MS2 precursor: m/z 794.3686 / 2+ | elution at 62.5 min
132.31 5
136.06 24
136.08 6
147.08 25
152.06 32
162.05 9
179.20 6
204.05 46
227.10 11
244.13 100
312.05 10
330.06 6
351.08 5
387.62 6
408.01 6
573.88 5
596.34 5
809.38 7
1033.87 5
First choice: EPYGPKEGAEQSAPQ
Match confidence: low
Peak labels: 147.08 [y(1)] | 244.13 [y(2)] | 227.10 [b(2)] | 136.08 [imm(Y)]

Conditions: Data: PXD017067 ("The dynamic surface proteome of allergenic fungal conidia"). The sample: strain: CEA10; material: resting conidia. Proteins were proteolysed with trypsin. Which instrument? Q Exactive.